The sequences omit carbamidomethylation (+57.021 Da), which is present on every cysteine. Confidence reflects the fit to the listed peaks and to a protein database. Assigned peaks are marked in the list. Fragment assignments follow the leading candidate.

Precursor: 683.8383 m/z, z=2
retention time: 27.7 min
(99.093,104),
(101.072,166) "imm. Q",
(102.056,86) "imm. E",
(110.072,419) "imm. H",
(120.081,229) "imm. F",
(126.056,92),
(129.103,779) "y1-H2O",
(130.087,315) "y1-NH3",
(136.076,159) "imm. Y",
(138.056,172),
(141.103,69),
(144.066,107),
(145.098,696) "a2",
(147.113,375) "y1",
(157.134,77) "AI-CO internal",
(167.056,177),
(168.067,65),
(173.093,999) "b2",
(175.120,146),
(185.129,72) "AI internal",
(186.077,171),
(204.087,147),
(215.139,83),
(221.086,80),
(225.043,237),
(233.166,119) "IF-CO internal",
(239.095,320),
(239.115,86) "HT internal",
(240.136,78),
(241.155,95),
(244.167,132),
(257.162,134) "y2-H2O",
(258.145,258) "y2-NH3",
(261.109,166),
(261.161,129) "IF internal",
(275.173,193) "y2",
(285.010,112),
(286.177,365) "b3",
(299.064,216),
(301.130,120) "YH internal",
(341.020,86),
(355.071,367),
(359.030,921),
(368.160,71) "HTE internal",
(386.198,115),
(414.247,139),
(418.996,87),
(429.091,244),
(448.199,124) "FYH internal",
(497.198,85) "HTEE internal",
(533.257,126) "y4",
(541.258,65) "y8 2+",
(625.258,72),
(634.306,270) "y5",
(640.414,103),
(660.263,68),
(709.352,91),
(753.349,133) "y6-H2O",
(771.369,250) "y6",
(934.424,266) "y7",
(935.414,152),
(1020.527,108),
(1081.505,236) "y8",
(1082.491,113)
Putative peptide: TAIFYHTEEQK
Confidence: almost certain, 99%
Other possibilities: none
Mass error: +4.1 ppm
Share of listed intensity explained: 58%
Bonds covered: 8 of 10
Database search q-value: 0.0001

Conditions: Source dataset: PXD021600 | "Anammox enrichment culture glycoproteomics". Organisms in this study: Candidatus Kuenenia stuttgartensis and Candidatus Brocadia sapporoensis. The study characterises the surface-layer protein glycosylation of anammox bacteria, mainly Ca. Kuenenia stuttgartiensis, using a new untargeted glycoproteomics approach that bins glycan masses from high-resolution shotgun proteomics data. Enrichment culture biomass and a gel-isolated putative surface-layer protein of Ca. Brocadia sapporoensis were analysed. The sample: material: enrichment culture biomass. The digest was prepared with trypsin. The peptide ions were fragmented by HCD; the mass spectrometer was Q Exactive.